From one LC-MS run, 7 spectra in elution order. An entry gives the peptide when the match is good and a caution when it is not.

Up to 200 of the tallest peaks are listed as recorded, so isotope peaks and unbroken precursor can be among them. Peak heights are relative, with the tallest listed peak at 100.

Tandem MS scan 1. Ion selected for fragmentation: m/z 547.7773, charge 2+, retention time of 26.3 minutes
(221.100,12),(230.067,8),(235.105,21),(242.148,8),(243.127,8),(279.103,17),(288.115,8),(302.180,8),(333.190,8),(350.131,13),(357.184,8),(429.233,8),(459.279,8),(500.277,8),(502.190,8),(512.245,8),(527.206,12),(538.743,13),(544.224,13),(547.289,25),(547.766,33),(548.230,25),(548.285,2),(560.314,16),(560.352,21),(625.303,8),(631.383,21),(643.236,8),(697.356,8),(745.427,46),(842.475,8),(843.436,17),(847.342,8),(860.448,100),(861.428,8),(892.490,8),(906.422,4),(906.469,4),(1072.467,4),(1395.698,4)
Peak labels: -
Plausible peptides: unassigned

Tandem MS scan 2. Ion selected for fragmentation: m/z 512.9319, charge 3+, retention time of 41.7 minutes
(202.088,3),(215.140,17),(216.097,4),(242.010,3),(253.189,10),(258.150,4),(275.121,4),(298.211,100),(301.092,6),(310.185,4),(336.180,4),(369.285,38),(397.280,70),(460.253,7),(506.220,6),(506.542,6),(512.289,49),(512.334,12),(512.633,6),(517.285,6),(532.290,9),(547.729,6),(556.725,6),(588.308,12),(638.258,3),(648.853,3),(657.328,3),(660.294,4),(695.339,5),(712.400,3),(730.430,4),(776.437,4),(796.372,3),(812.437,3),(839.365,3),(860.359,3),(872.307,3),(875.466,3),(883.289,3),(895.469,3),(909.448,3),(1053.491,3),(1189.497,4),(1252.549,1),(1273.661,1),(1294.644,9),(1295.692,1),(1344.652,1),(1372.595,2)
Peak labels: -
Plausible peptides: unidentified

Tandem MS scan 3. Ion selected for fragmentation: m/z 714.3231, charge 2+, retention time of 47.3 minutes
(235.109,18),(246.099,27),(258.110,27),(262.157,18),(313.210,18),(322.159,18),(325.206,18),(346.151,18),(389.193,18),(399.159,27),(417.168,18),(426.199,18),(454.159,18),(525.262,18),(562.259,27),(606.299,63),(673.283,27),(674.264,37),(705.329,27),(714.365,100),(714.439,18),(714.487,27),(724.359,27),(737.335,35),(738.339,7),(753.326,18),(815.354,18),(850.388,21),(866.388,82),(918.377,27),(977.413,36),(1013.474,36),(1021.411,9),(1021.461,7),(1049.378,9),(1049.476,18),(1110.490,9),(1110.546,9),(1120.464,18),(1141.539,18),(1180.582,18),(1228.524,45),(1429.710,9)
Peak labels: -
Plausible peptides: no confident match

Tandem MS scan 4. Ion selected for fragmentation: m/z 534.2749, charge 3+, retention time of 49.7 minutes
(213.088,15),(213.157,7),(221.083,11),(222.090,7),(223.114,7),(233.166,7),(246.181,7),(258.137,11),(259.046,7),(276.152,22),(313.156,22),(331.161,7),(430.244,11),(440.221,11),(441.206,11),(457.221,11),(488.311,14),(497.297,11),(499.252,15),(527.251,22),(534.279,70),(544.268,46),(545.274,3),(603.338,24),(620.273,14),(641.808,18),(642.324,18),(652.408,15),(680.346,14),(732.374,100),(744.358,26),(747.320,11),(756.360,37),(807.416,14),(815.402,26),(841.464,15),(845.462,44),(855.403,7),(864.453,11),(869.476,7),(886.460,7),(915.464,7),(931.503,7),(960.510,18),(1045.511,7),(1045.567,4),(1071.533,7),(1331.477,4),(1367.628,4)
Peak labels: 276.15 -> y2 +EK | 488.31 -> y4 +VL | 603.34 -> y5 +D | 732.37 -> y6 +E | 845.46 -> y7 +I | 331.16 -> b3 +SKD | 544.27 -> b5 +VN | 756.36 -> b7 +PD | 313.16 -> b3-H2O | 527.25 -> b5-NH3 | 213.09 -> internal PD | 545.27 -> b5 13C
Plausible peptides:
- SKDVNPDIEDVLEK (0.98)
Elemental formula: C68H113N17O27

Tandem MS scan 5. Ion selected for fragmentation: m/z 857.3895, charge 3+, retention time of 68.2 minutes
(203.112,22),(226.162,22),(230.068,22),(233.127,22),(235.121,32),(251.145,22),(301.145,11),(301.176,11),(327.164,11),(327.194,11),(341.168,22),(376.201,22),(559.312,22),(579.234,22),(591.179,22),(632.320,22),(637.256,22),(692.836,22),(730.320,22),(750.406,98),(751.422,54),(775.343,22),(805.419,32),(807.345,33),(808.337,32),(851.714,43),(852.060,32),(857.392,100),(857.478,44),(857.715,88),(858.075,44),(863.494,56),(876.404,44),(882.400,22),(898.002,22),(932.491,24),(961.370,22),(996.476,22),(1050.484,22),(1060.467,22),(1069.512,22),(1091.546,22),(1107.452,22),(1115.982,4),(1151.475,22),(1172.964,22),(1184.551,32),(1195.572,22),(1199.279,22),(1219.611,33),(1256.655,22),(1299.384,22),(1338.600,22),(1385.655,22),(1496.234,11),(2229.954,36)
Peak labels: -
Plausible peptides: no reliable match

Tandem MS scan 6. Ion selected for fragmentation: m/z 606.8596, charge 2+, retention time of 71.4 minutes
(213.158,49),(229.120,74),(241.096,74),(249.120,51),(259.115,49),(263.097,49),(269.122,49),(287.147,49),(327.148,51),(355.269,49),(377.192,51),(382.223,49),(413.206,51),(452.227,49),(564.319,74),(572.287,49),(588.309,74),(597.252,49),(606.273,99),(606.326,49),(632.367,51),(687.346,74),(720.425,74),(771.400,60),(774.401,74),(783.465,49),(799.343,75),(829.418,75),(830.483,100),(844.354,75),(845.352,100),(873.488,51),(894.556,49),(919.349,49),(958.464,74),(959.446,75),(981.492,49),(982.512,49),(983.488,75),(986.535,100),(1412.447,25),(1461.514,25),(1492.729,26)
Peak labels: -
Plausible peptides: no reliable match

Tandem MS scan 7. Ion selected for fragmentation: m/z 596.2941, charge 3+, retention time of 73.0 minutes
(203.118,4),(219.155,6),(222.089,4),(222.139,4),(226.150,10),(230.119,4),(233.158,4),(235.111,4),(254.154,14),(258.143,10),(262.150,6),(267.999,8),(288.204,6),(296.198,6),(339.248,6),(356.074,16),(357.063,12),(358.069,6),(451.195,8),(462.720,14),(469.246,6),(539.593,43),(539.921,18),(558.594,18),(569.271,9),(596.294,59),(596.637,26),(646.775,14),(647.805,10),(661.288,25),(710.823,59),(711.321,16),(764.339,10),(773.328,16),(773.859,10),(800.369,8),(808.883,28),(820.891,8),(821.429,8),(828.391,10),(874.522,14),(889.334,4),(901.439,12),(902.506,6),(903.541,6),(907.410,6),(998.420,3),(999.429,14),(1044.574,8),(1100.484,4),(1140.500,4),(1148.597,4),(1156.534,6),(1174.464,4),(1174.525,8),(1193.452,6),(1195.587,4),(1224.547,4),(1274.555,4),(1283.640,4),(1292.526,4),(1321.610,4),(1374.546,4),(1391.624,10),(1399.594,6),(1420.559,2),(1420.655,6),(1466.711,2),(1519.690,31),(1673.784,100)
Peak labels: -
Plausible peptides: unassigned

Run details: Organism of origin: Oncorhynchus mykiss. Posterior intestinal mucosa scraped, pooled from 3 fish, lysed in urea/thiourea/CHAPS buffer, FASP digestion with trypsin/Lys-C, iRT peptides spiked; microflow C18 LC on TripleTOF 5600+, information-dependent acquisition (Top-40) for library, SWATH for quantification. Conditions of this sample: material: posterior intestinal mucosa; treatment: Yersinia ruckeri biotype 1 (CSF007-82) bath exposure; time: 3 days post exposure; extract: FASP tryptic digest. The digest was prepared with trypsin. The measurements were made on TripleTOF 5600.